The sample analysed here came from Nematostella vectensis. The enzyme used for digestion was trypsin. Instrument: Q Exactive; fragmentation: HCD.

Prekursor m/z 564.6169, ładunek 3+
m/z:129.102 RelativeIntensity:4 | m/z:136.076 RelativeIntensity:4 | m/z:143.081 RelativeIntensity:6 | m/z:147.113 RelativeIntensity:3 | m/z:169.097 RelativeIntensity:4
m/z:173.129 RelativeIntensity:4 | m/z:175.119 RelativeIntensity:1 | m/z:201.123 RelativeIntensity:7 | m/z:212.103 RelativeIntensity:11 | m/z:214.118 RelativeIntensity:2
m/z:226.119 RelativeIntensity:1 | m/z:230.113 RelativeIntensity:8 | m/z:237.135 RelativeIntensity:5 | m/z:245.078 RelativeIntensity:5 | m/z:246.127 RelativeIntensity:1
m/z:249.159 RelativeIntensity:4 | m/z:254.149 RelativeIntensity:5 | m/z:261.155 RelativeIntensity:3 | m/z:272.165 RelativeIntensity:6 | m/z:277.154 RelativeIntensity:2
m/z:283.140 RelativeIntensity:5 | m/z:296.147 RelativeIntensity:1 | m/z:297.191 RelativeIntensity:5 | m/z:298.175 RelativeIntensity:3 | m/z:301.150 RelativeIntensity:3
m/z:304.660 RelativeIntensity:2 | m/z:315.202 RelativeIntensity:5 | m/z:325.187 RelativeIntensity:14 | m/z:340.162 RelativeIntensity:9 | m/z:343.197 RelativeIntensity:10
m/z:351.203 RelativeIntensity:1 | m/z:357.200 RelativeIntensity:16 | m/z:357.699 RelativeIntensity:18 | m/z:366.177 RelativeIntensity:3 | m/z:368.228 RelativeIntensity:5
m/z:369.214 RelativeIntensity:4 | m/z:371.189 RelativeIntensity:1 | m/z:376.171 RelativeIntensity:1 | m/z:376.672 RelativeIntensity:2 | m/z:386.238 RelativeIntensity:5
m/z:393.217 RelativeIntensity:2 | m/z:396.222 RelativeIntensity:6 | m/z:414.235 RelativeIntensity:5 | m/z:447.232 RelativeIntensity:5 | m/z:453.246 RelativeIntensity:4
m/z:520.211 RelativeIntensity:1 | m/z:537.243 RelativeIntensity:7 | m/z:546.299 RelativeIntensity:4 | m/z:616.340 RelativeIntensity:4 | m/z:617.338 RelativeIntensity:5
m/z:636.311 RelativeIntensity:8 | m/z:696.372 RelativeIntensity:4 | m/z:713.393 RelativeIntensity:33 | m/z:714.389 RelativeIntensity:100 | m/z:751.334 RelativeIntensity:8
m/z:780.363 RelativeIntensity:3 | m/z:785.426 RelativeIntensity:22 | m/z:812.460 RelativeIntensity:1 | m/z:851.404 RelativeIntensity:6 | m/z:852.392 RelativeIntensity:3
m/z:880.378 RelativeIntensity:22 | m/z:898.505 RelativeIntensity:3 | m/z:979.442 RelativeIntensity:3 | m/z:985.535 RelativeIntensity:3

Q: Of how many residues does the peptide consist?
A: It contains 15 residues.

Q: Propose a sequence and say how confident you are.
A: VHEGNVDEVPNQLNK
Confidence: 0.99

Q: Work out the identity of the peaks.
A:
129.102 → y_1-H2O
147.113 → y_1
212.103 → b_4++
237.135 → b_2
261.155 → y_2
340.162 → internal PNQ
357.200 → y_6++
366.177 → b_3
376.171 → b_7++
453.246 → internal PNQL
520.211 → b_5-NH3
537.243 → b_5
616.340 → y_5
636.311 → b_6
696.372 → y_6-NH3
713.393 → y_6
751.334 → b_7
812.460 → y_7
880.378 → b_8
979.442 → b_9

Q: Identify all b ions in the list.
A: b2, b3, b4, b5, b6, b7, b8 and b9.

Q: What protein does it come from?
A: Sulfatase N-terminal domain-containing protein (NEMVEDRAFT_v1g215719, A7SQ82), residues 523 to 537.

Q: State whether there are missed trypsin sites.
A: It has none.

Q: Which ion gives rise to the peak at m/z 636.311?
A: You are looking at b_6 at m/z 636.311, which corresponds to the first 6 residues (VHEGNV), charge 1+.